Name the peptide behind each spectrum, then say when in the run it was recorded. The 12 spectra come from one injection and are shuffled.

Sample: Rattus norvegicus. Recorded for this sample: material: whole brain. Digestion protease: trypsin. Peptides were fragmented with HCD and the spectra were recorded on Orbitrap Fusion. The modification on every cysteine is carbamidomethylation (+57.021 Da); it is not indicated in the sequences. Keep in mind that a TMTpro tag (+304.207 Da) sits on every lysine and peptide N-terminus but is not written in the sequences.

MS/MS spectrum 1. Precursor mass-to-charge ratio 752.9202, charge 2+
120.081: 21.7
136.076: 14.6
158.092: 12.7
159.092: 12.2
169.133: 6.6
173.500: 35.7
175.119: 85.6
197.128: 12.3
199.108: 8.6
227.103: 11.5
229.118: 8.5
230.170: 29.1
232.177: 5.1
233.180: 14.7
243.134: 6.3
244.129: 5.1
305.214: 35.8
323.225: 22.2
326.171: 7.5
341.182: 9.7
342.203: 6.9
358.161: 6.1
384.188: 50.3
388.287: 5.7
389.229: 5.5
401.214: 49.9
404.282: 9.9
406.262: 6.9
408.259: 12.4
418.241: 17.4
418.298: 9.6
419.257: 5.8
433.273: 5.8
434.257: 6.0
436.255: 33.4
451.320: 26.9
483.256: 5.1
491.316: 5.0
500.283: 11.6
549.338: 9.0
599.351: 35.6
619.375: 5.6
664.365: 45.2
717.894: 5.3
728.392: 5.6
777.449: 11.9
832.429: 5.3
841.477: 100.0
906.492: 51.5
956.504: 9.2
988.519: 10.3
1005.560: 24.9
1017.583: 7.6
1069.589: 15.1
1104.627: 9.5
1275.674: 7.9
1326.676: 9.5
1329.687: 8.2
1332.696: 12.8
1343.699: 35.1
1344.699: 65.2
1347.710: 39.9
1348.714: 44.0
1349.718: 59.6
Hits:
#1 MLDLEVVPER (99%)
Identified fragments:
- 841.477: y7
- 175.119: y1
- 906.492: b5
- 384.188: y3-NH3
- 401.214: y3
- 664.365: b3
- 305.214: tag ion
- 599.351: y5
- 436.255: b1
- 1005.560: b6
- 1069.589: y9
- 158.092: y1-NH3
- 408.259: a1
- 197.128: int(VP)
- 777.449: b4
- 500.283: y4
- 227.103: int(PE)
- 1104.627: b7
- 956.504: y8
- 549.338: b2
- 199.108: int(PE-CO)
- 229.118: int(LD)
- 326.171: int(VPE)
- 342.203: int(LDL)
- 169.133: int(VP-CO)
- 243.134: int(LE)
- 358.161: int(DLE)
- 728.392: y6
- 483.256: y4-NH3
Eluted at 82.7 min

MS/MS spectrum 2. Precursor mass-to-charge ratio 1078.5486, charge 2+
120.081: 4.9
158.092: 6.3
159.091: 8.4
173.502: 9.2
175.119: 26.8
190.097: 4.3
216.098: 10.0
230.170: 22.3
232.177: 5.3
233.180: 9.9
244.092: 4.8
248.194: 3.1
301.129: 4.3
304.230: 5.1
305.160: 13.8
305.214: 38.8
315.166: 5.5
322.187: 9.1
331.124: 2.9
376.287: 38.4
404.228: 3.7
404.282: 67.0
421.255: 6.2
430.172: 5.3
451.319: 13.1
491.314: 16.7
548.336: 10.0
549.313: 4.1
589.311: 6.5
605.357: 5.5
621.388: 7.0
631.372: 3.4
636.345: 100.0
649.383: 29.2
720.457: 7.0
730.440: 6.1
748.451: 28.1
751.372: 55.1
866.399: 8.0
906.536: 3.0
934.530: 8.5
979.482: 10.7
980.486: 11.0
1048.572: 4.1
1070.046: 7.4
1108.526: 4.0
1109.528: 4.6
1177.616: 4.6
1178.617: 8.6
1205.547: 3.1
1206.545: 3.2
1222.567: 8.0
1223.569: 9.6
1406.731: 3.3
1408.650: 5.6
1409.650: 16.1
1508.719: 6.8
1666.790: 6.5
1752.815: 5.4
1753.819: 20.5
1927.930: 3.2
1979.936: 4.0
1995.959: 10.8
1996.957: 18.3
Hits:
#1 VSGTVWNEIDDSQVFR (99%)
Identified fragments:
- 636.345: y5
- 404.282: b1
- 751.372: y6
- 305.214: tag ion
- 376.287: a1
- 649.383: b4
- 748.451: b5
- 175.119: y1
- 491.314: b2
- 305.160: y2-NH3
- 980.486: y8 M+1
- 979.482: y8
- 216.098: int(SQ)
- 548.336: b3
- 1223.569: y10 M+1
- 322.187: y2
- 934.530: b6
- 159.091: imm(W)
- 1222.567: y10
- 866.399: y7
- 1070.046: precursor-NH3++
- 621.388: a4
- 720.457: a5
- 158.092: y1-NH3
- 421.255: y3
- 730.440: b5-H2O
- 1408.650: y11
- 315.166: int(SQV)
- 1752.815: y15
- 430.172: int(WNE)
- 120.081: imm(F)
- 244.092: int(NE)
- 1177.616: b8
- 1109.528: y9 M+1
- 301.129: int(WN)
- 1048.572: b7
- 549.313: y4
- 1108.526: y9
- 404.228: y3-NH3
- 631.372: b4-H2O
- 1206.545: y10-NH3 M+1
- 1205.547: y10-NH3
- 906.536: a6
- 331.124: int(DSQ)
Eluted at 91.2 min

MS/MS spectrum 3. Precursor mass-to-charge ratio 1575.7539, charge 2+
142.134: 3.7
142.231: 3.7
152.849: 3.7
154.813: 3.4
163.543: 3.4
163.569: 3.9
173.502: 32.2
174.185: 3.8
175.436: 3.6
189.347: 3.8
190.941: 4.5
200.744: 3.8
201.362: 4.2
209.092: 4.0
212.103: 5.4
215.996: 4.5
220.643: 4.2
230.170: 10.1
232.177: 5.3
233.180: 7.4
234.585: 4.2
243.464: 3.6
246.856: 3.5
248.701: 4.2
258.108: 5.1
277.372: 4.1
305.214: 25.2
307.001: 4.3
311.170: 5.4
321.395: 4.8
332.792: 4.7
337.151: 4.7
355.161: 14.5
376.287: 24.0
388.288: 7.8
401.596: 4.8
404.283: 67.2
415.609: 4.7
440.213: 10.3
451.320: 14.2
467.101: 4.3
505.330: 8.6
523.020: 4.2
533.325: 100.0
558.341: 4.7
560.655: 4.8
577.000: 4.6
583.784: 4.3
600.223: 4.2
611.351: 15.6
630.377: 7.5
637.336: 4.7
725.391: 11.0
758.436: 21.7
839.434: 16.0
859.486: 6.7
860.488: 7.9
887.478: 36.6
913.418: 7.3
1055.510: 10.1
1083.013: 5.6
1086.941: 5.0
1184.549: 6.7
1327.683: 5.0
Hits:
#1 VEPQEPNVEPATENQESENNCK (99%)
Identified fragments:
- 533.325: b2
- 404.283: b1
- 887.478: b5
- 305.214: tag ion
- 376.287: a1
- 758.436: b4
- 839.434: y4
- 611.351: y2
- 355.161: int(EPQ)
- 451.320: y1
- 725.391: y3
- 440.213: int(EPNV)
- 1055.510: y6
- 505.330: a2
- 630.377: b3
- 859.486: a5
- 1184.549: y7
- 212.103: int(PN)
- 311.170: int(PNV)
- 258.108: int(QE)
- 337.151: int(EPQ-H2O)
Eluted at 39.0 min

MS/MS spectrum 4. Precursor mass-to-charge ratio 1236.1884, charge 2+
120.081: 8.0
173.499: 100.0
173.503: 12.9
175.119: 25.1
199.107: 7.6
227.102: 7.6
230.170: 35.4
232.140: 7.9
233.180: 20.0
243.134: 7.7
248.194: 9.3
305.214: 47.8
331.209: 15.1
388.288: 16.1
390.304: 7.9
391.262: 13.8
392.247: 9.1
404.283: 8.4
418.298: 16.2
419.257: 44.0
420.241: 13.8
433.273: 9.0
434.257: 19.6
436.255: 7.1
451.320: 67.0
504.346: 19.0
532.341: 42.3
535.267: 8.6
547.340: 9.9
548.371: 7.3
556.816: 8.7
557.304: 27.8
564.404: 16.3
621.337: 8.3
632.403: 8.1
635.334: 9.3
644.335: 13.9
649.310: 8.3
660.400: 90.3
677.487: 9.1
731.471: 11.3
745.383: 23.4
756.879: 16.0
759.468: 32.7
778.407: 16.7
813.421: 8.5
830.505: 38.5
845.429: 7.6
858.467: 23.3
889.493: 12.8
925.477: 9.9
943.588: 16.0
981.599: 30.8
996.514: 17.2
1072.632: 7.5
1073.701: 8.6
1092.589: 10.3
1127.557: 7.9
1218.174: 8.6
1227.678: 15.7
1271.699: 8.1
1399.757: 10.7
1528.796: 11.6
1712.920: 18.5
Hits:
#1 NLQVALEQAQTILTSPEVGR (99%)
Identified fragments:
- 660.400: b3
- 305.214: tag ion
- 419.257: b1
- 532.341: b2
- 830.505: b5
- 759.468: b4
- 557.304: y5
- 175.119: y1
- 745.383: y7
- 858.467: y8
- 504.346: a2
- 1712.920: y16
- 943.588: b6
- 1227.678: precursor-NH3++
- 331.209: y3
- 644.335: y6
- 391.262: a1
- 1528.796: y14
- 731.471: a4
- 1399.757: y13
- 632.403: a3
- 1271.699: y12
- 232.140: y2
- 243.134: int(LE)
- 199.107: int(PE-CO)
- 227.102: int(PE)
- 1072.632: b7
Eluted at 98.2 min

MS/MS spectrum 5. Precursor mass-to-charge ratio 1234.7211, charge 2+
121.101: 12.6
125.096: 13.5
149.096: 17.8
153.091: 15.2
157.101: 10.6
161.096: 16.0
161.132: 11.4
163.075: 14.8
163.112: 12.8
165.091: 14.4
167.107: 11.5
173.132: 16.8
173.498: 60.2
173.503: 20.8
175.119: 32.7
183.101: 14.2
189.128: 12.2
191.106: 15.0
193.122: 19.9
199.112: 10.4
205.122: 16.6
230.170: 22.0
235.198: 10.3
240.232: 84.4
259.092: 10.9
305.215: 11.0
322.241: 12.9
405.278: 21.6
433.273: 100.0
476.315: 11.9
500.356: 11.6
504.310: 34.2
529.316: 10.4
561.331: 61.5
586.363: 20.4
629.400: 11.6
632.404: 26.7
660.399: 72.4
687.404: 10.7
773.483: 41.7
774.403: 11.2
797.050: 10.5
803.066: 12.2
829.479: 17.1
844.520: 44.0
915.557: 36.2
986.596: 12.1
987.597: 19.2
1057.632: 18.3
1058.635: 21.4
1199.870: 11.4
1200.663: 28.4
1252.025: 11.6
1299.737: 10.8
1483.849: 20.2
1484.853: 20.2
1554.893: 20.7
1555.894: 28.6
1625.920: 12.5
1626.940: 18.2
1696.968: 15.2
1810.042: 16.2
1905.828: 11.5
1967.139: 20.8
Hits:
#1 QAGVLAAAALVGLAEAEEVLLR (99%)
Identified fragments:
- 433.273: b1
- 660.399: b4
- 561.331: b3
- 844.520: b6
- 773.483: b5
- 915.557: b7
- 504.310: b2
- 175.119: y1
- 632.404: a4
- 405.278: a1
- 1058.635: b9 M+1
- 1057.632: b9
- 829.479: y7
- 986.596: b8
- 476.315: a2
- 629.400: y5
- 500.356: y4
- 305.215: tag ion
Eluted at 110.8 min

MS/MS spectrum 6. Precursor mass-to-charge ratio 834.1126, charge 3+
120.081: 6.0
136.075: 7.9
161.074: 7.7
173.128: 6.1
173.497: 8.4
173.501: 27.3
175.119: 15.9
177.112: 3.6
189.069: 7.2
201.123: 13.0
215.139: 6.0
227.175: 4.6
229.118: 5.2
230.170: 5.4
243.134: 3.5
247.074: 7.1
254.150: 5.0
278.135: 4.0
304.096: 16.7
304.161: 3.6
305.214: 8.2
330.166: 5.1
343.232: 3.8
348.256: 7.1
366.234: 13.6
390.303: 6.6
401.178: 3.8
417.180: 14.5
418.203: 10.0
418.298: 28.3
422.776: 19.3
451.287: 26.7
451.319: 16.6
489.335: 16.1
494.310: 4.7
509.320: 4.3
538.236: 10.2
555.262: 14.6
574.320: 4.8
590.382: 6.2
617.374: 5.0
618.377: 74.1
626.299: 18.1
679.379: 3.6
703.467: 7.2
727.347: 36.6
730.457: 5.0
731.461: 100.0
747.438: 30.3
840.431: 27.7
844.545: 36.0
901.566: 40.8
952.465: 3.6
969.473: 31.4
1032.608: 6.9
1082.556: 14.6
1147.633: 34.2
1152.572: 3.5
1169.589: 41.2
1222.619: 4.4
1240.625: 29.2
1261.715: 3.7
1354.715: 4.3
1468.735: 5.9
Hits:
#1 IAELLGMDLASLEITAHNER (90%)
Identified fragments:
- 731.461: b4
- 618.377: b3
- 1169.589: y10
- 901.566: b6
- 727.347: y6
- 844.545: b5
- 1147.633: b8
- 969.473: y8
- 1240.625: y11
- 418.298: b1
- 840.431: y7
- 626.299: y5
- 304.096: int(GMD)
- 489.335: b2
- 175.119: y1
- 555.262: y4
- 1082.556: y9
- 417.180: int(LGMD)
- 201.123: int(SL)
- 538.236: y4-NH3
- 418.203: y3
- 305.214: tag ion
- 161.074: int(GM-CO)
- 189.069: int(GM)
- 703.467: a4
- 247.074: int(MD)
- 1032.608: b7
- 390.303: a1
- 590.382: a3
- 173.128: int(SL-CO)
- 215.139: int(IT)
- 1468.735: y13
- 229.118: int(DL)
- 330.166: int(SLE)
- 227.175: int(LL)
- 1222.619: y11-H2O
- 278.135: y4++
- 401.178: y3-NH3
- 304.161: y2
- 243.134: int(EL)
- 1152.572: y10-NH3
Eluted at 103.2 min

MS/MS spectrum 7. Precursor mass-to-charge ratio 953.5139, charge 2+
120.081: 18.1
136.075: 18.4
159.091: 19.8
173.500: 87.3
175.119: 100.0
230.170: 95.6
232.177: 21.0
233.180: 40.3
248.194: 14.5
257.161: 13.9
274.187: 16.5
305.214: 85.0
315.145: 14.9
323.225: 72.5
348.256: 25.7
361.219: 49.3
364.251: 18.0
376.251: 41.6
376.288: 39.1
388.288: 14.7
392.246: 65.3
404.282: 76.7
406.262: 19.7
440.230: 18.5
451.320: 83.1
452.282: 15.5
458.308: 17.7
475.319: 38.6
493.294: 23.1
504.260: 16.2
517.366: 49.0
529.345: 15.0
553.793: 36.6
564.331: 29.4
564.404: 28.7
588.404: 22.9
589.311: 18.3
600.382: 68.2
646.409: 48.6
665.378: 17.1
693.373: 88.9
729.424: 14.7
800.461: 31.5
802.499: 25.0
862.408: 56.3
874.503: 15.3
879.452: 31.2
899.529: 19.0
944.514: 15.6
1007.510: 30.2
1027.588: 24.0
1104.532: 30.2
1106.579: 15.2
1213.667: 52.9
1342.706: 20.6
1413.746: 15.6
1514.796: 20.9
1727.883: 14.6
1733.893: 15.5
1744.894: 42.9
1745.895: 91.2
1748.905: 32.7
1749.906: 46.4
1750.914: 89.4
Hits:
#1 STAEWQVAEAAALVR (90%)
Identified fragments:
- 175.119: y1
- 693.373: b4
- 305.214: tag ion
- 600.382: y6
- 392.246: b1
- 1213.667: y11
- 800.461: y8
- 879.452: b5
- 1007.510: b6
- 564.331: b3
- 1027.588: y10
- 493.294: b2
- 1514.796: y14
- 1342.706: y12
- 159.091: imm(W)
- 899.529: y9
- 364.251: a1
- 458.308: y4
- 665.378: a4
- 274.187: y2
- 944.514: precursor-H2O++
- 1413.746: y13
- 1106.579: b7
- 529.345: y5
- 729.424: y7
- 257.161: y2-NH3
Eluted at 88.9 min

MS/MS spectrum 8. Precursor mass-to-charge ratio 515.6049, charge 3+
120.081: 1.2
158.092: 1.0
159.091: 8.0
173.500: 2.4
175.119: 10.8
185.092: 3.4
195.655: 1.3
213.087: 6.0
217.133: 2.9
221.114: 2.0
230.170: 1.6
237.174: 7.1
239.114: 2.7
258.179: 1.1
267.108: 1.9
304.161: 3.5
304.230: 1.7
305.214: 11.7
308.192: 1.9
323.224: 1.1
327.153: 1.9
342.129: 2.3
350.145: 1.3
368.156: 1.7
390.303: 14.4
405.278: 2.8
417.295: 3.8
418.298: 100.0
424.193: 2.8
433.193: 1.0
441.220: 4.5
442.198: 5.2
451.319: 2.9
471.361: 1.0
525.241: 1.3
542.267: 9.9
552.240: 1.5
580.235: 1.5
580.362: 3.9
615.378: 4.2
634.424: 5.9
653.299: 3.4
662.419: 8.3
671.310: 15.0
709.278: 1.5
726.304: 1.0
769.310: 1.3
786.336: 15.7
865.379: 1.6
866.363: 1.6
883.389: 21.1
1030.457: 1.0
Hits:
#1 LPFPDETHER (99%)
Identified fragments:
- 418.298: b1
- 883.389: y7
- 786.336: y6
- 671.310: y5
- 390.303: a1
- 305.214: tag ion
- 175.119: y1
- 542.267: y4
- 662.419: b3
- 213.087: int(PD)
- 634.424: a3
- 442.198: y7++
- 441.220: y3
- 304.161: y2
- 653.299: y5-H2O
- 185.092: int(PD-CO)
- 424.193: y3-NH3
- 239.114: int(TH)
- 342.129: int(PDE)
- 221.114: y3++
- 327.153: y5-H2O++
- 267.108: int(HE)
- 368.156: int(ETH)
- 866.363: y7-NH3
- 865.379: y7-H2O
- 580.235: int(PDETH)
- 709.278: int(PDETHE)
- 350.145: int(ETH-H2O)
- 769.310: y6-NH3
- 525.241: y4-NH3
- 120.081: imm(F)
- 1030.457: y8
- 158.092: y1-NH3
- 433.193: y7-H2O++
Eluted at 48.8 min

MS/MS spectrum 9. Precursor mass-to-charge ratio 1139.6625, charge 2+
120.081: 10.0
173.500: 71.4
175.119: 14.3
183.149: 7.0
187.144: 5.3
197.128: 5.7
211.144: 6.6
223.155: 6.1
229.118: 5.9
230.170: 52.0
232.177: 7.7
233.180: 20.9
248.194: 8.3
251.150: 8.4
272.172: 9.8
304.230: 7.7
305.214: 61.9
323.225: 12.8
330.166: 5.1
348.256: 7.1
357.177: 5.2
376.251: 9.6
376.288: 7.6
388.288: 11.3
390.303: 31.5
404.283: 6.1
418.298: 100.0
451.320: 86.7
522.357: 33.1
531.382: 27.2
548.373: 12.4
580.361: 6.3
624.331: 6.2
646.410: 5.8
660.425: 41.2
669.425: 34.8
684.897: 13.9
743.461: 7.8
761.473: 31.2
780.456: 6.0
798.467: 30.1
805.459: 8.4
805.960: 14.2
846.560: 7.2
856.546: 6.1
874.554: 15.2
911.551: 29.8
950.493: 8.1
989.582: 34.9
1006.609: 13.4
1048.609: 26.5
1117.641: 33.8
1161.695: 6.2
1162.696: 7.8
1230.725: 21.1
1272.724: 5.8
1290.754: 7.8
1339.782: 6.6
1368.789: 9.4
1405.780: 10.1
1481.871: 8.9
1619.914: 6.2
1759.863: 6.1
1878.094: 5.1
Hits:
#1 LLETIDQLHLEFAK (99%)
Identified fragments:
- 418.298: b1
- 451.320: y1
- 305.214: tag ion
- 660.425: b3
- 989.582: b6
- 669.425: y3
- 1117.641: b7
- 522.357: y2
- 390.303: a1
- 761.473: b4
- 798.467: y4
- 911.551: y5
- 531.382: b2
- 1048.609: y6
- 1230.725: b8
- 874.554: b5
- 805.960: b11++ M+1
- 120.081: imm(F)
- 251.150: int(LH)
- 805.459: b11++
- 743.461: b4-H2O
- 1162.696: y7 M+1
- 846.560: a5
- 1161.695: y7
- 856.546: b5-H2O
- 223.155: int(LH-CO)
- 780.456: y4-H2O
- 229.118: int(ID)
- 1272.724: y8-NH3
- 357.177: int(IDQ)
- 330.166: int(TID)
Eluted at 99.6 min

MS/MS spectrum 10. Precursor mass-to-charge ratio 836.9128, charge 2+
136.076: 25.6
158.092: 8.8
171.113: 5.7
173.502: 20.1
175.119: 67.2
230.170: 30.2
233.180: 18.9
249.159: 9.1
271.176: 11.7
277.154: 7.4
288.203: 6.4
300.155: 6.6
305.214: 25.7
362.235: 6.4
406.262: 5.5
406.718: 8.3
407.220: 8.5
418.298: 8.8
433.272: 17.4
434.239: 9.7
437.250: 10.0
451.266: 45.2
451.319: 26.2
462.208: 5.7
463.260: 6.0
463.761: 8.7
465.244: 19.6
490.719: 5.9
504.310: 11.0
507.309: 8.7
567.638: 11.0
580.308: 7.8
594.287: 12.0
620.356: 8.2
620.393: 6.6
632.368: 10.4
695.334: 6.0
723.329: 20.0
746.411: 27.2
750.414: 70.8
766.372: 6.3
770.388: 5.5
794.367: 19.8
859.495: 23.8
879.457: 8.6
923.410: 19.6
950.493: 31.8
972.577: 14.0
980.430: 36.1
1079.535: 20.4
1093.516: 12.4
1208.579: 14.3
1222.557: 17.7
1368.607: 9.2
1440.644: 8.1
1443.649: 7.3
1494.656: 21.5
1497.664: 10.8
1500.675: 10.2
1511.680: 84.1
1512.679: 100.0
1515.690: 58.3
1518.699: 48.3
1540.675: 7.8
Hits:
#1 CEEAEGIEYLR (99%)
Identified fragments:
- 750.414: y6
- 175.119: y1
- 451.266: y3
- 980.430: b6
- 950.493: y8
- 305.214: tag ion
- 136.076: imm(Y)
- 1079.535: y9
- 723.329: b3
- 794.367: b4
- 465.244: b1
- 923.410: b5
- 1222.557: b8
- 1208.579: y10
- 1093.516: b7
- 594.287: b2
- 271.176: y2-NH3
- 437.250: a1
- 434.239: y3-NH3
- 249.159: int(YL-CO)
- 158.092: y1-NH3
- 879.457: y7
- 580.308: y4
- 277.154: int(YL)
- 300.155: int(EGI)
- 288.203: y2
- 766.372: a4
- 695.334: a3
- 171.113: int(GI)
Eluted at 51.3 min

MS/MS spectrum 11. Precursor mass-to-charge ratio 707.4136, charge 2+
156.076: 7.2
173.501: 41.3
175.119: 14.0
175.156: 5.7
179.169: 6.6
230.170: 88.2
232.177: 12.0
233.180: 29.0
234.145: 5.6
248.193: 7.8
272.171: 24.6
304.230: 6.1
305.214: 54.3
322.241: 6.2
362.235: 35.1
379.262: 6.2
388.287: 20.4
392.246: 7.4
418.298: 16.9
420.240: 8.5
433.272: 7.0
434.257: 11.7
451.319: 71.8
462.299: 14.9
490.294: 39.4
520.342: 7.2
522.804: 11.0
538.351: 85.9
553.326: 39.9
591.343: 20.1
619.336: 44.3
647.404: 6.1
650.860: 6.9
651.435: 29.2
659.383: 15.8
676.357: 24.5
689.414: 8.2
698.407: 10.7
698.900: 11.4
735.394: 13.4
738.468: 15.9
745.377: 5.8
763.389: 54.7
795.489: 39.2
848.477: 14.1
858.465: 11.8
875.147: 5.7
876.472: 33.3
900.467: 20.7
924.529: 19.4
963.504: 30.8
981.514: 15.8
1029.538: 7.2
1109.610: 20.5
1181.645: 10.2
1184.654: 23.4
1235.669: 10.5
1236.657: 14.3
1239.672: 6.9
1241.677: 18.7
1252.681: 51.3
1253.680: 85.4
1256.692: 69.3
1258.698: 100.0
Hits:
#1 GQEGSISK (99%)
Identified fragments:
- 538.351: y2
- 451.319: y1
- 763.389: b5
- 305.214: tag ion
- 619.336: b3
- 490.294: b2
- 795.489: y5
- 362.235: b1
- 876.472: b6
- 963.504: b7
- 651.435: y3
- 676.357: b4
- 591.343: a3
- 924.529: y6
- 738.468: y4
- 462.299: a2
- 848.477: a6
- 735.394: a5
- 858.465: b6-H2O
- 698.900: precursor-NH3++
- 698.407: precursor-H2O++
- 520.342: y2-H2O
- 745.377: b5-H2O
Eluted at 22.8 min

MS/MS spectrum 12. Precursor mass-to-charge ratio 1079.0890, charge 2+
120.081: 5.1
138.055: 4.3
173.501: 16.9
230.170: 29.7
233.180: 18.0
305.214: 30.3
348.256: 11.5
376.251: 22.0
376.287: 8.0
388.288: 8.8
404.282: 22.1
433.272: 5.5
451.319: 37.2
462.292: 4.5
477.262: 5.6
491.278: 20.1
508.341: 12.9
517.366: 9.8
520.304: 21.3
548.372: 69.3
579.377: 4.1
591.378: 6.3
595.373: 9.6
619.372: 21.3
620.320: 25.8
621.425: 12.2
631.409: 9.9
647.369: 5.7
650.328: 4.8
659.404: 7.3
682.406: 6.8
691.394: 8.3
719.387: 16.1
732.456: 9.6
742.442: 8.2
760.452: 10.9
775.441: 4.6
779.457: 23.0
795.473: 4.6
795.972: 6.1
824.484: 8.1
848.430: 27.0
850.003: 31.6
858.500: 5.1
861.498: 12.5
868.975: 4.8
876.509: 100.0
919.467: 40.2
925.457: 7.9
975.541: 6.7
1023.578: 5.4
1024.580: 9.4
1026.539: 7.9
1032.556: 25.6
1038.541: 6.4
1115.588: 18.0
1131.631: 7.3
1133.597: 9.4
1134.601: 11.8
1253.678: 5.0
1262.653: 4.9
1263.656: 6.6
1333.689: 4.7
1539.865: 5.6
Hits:
#1 AGSVLENGVSDFEPK (99%)
Identified fragments:
- 548.372: y2
- 451.319: y1
- 305.214: tag ion
- 1032.556: b8
- 376.251: b1
- 520.304: b3
- 619.372: b4
- 861.498: b6
- 348.256: a1
- 732.456: b5
- 824.484: y4
- 1026.539: y6
- 659.404: y3-H2O
- 1131.631: b9
- 975.541: b7
- 591.378: a4
- 433.272: b2
- 120.081: imm(F)
- 1333.689: b11
Probable second peptide in the scan: ADEVEALTFPPSSGK (2+, m/z 1078.58): b2 491.278, y2 508.341, y3 595.373, b3 620.320, y4 682.406, b4 719.387, y5 779.457, b5 848.430, y6 876.509, b6 919.467, y7 1023.578, b8 1133.597
Eluted at 78.3 min